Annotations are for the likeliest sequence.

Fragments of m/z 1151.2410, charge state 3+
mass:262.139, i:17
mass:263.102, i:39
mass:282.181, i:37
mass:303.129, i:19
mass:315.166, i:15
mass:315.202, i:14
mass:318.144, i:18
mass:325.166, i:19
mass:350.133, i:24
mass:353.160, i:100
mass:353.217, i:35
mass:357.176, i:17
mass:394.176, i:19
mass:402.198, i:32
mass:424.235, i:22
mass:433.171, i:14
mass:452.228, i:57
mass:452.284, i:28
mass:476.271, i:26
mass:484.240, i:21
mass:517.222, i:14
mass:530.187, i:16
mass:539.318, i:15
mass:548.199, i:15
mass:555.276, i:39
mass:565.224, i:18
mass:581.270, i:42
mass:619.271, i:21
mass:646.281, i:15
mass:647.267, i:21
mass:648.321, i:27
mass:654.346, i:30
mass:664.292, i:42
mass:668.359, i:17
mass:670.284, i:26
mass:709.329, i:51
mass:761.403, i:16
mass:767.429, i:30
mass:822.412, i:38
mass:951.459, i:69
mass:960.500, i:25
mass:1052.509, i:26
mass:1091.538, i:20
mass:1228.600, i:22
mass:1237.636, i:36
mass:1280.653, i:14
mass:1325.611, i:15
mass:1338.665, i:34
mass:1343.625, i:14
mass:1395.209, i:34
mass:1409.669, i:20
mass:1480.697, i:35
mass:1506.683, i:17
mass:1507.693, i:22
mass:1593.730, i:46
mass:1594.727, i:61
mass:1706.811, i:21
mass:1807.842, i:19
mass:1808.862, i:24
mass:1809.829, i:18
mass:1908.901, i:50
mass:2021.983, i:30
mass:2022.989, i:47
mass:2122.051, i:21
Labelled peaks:
262.139 → y2
476.271 → y4
648.321 → y6
761.403 → y7
960.500 → y9
1091.538 → y10
1228.600 → y11
1343.625 → y12
1506.683 → y13
1593.730 → y14
1706.811 → y15
1807.842 → y16
1908.901 → y17
2021.983 → y18
1280.653 → y24^2
263.102 → b2
350.133 → b3
565.224 → b5
664.292 → b6
1325.611 → y12-H2O
1052.509 → y19-NH3^2
433.171 → b4-H2O
548.199 → b5-NH3
646.281 → b6-H2O
647.267 → b6-NH3
282.181 → int. PLA
303.129 → int. STN
315.166 → int. TNV
353.217 → int. PLAA
402.198 → int. STNV
452.284 → int. PLAAV
1507.693 → y13 isotope
1594.727 → y14 isotope
2022.989 → y18 isotope
Peptide: FDSTNVIDSPLAAVITTISYDHMAQLGDTLDK
Confidence: firm
Competing matches: none
Modifications: none
Backbone bonds with an ion: 19 of 31
Species: Acetivibrio thermocellus
Order not shown by the fragments: F1-D2, T4-N5, I7-D8, S9-V14, A24-Q25, G27-D28, T29-L30, D31-K32

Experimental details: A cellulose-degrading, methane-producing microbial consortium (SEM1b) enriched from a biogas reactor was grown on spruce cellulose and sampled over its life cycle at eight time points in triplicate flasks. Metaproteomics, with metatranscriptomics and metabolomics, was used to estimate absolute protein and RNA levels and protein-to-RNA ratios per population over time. Sample details: organism: SEM1b microbial consortium (Ruminiclostridium thermocellum, Coprothermobacter proteolyticus, Methanothermobacter thermautotrophicus and others); material: cells from culture; medium: spruce cellulose medium; time: 18 h. The proteins had been digested by trypsin. Measured on Q Exactive (HCD).